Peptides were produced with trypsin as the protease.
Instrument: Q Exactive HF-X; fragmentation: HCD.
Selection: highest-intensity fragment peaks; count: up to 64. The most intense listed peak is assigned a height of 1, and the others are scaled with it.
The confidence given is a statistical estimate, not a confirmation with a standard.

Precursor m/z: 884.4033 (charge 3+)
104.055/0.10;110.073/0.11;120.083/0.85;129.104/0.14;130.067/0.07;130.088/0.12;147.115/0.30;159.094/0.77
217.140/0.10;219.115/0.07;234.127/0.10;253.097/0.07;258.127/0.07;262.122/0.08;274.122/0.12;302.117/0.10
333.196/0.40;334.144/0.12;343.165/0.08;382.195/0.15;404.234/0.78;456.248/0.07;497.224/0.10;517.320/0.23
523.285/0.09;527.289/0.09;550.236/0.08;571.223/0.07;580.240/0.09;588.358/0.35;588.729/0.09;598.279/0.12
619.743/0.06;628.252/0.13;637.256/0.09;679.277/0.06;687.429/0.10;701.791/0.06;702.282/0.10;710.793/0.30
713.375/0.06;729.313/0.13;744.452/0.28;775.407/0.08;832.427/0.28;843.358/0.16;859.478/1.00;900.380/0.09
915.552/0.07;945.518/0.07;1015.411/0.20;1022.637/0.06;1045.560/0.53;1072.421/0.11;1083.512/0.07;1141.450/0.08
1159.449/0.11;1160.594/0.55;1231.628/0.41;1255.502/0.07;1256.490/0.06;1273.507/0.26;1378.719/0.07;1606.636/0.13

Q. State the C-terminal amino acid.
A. Lysine, K.

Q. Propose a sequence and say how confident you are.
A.
#1 MIHDTMNGDGSNFADWN(deam)GVAIAWK 99%

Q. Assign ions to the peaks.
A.
- 147.115: y(1)
- 333.196: y(2)
- 404.234: y(3)
- 517.320: y(4)
- 588.358: y(5)
- 687.429: y(6)
- 744.452: y(7)
- 859.478: y(8)
- 1045.560: y(9)
- 523.285: y(9)++
- 1160.594: y(10)
- 1231.628: y(11)
- 382.195: b(3)
- 497.224: b(4)
- 598.279: b(5)
- 729.313: b(6)
- 843.358: b(7)
- 900.380: b(8)
- 1015.411: b(9)
- 1072.421: b(10)
- 580.240: b(11)++
- 1273.507: b(12)
- 637.256: b(12)++
- 710.793: b(13)++
- 1606.636: b(15)
- 129.104: y(1)-H2O
- 130.088: y(1)-NH3
- 1141.450: b(11)-H2O
- 1255.502: b(12)-H2O
- 1256.490: b(12)-NH3
- 628.252: b(12)-H2O++
- 701.791: b(13)-H2O++
- 702.282: b(13)-NH3++
- 217.140: a(2)
- 219.115: internal FA
- 234.127: internal NF-CO
- 253.097: internal HD
- 258.127: internal AW
- 262.122: internal NF
- 274.122: internal DW-CO
- 302.117: internal DW
- 334.144: internal FAD
- 343.165: internal N(deam)GVA
- 104.055: imm. M
- 110.073: imm. H
- 120.083: imm. F
- 159.094: imm. W

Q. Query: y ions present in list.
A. y1, y2, y3, y4, y5, y6, y7, y8, y9, y10 and y11.

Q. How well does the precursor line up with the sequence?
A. The deviation from the calculated m/z of 884.3933 is +11.3 ppm.

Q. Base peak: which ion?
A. m/z 859.478 represents y(8), namely the last 8 residues (NGVAIAWK), charge 1+.